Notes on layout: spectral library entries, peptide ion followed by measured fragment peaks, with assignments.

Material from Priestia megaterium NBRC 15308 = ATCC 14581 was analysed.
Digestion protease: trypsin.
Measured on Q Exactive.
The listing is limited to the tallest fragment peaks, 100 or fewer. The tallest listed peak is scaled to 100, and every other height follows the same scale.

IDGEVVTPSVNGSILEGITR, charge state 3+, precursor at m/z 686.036
143.118, 4 [GI-CO internal]
144.077, 3 [NG-CO internal]
147.113, 16
157.097, 7 [PS-CO internal]
158.092, 6 [y1-NH3]
159.076, 32 [GE-CO internal]
159.113, 4 [SV-CO internal]
167.081, 16 [PS-H2O internal]
170.045, 6
171.113, 6 [GI internal]
171.149, 5
172.071, 5 [NG internal]
173.056, 6 [DG internal]
173.128, 5
175.119, 29 [y1]
181.096, 4 [TP-H2O internal]
183.113, 13
185.092, 13 [PS internal]
185.165, 5
187.071, 21 [GE internal]
187.107, 3 [SV internal]
199.108, 9 [TP internal]
199.181, 4 [IL-CO internal]
201.123, 14 [a2]
209.093, 4
215.139, 6 [IT internal]
217.135, 9
224.067, 5
227.103, 6
227.176, 4 [IL internal]
229.118, 20 [b2]
240.135, 4
241.093, 10
243.134, 6 [LE internal]
245.129, 6
259.140, 13 [y2-NH3]
260.196, 12
266.149, 11
268.129, 10 [b3-H2O]
276.166, 13 [y2]
286.140, 28 [b3]
295.110, 9
300.155, 7 [LEG internal]
300.187, 5
302.098, 33 [DGE internal]
355.161, 6
359.028, 7
360.029, 7
361.026, 11
369.176, 6
370.160, 4
383.154, 7
389.252, 4 [y3]
391.239, 8
401.165, 33 [DGEV internal]
415.183, 4 [b4]
429.245, 5 [y4-NH3]
431.087, 5
437.217, 4
446.272, 100 [y4]
455.221, 7
469.230, 10
484.203, 4
489.209, 4
498.220, 5
500.233, 12
507.222, 4
514.253, 7 [b5]
524.247, 4
543.289, 6
554.297, 8
557.298, 11
575.316, 57 [y5]
583.275, 7
597.285, 8
613.322, 5 [b6]
625.295, 5
630.299, 4
688.399, 97 [y6]
696.360, 4 [b7-H2O]
798.406, 4
801.481, 27 [y7]
855.437, 4
888.515, 11 [y8]
945.534, 27 [y9]
972.496, 18
973.480, 4
1024.540, 5
1041.557, 15
1059.581, 28 [y10]
1085.571, 5
1158.650, 4 [y11]
1216.613, 17
1228.666, 5
1324.721, 9 [y13-H2O]
1379.684, 4
1410.758, 10
1510.713, 4
1672.854, 9
1769.908, 6
Chance of being right: 0.99

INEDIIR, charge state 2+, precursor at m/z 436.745
69.071, 8
86.097, 100 [Imm-L/I]
87.056, 1 [Imm-N]
124.076, 1
141.102, 1
175.119, 6 [y1]
183.113, 6
211.108, 4 [b2-NH3]
228.134, 3 [b2]
288.202, 3 [y2]
401.286, 3 [y3]
516.313, 1 [y4]
645.355, 1 [y5]
Chance of being right: 0.99

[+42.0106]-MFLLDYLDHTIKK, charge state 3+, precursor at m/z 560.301
120.081, 100 [Imm-F]
129.102, 29 [y1-H2O]
130.065, 2
130.086, 10 [y1-NH3]
136.076, 13 [Imm-Y]
143.118, 2
147.113, 10 [y1]
152.107, 1
159.091, 5
165.228, 1
166.061, 4
173.093, 1
175.119, 3
183.149, 14
185.091, 2
187.086, 3
187.144, 2
197.129, 4
199.180, 11
201.124, 2
211.144, 9
215.120, 2
215.139, 12
220.107, 2
221.105, 3
227.175, 4
233.164, 5
237.134, 9
239.114, 4
243.134, 10
244.094, 1
247.107, 3
249.160, 3
253.094, 4
265.118, 4
267.109, 6
279.117, 3
282.182, 3
289.101, 10
307.111, 22
336.130, 4 [DHT-H2O internal]
350.149, 2
352.200, 2 [HTI internal]
354.141, 2 [DHT internal]
366.178, 3 [LDH internal]
367.180, 4
369.205, 2
373.695, 4
382.701, 2
392.199, 2
406.197, 4
420.194, 4
425.744, 2
427.760, 1 [y7 2+]
430.729, 1
449.215, 5
456.040, 1
467.224, 4 [LDHT internal]
480.294, 2 [HTIK internal]
489.340, 3 [y4]
562.297, 4
565.304, 2
580.305, 5
608.395, 1 [y5-H2O]
612.279, 5
626.398, 9 [y5]
632.325, 2
644.314, 1 [b5-H2O]
649.330, 9
650.332, 19
667.341, 4
668.343, 8
674.683, 1
723.304, 2
741.426, 3 [y6]
743.373, 1
747.384, 8
765.394, 15
848.759, 1
854.524, 3
860.478, 2
872.433, 1
878.481, 6
999.550, 2
1017.575, 12 [y8]
1042.241, 1
1132.602, 2 [y9]
Chance of being right: 0.99

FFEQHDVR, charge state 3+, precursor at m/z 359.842
84.045, 4 [Imm-E-H2O]
84.081, 2
86.097, 3
93.070, 2
101.071, 2 [Imm-Q]
102.055, 2 [Imm-E]
103.054, 5
110.071, 7 [Imm-H]
112.087, 1 [Imm-R-NH3]
120.081, 100 [Imm-F]
129.066, 3
129.102, 3
130.086, 1
136.076, 2
142.098, 1
147.113, 1
158.092, 2 [y1-NH3]
175.119, 9 [y1]
186.091, 3
221.103, 1
240.097, 1
249.098, 2
249.123, 4 [FE-CO internal]
253.093, 3 [HD internal]
257.161, 2 [y2-NH3]
267.149, 4 [a2]
274.187, 33 [y2]
277.118, 1 [FE internal]
318.663, 1 [y5-H2O 2+]
342.018, 2
363.140, 1
364.123, 2
389.214, 4 [y3]
492.183, 1
526.273, 8 [y4]
637.305, 5 [y5-NH3]
654.331, 2 [y5]
748.337, 1
765.361, 2 [y6-H2O]
Chance of being right: 0.99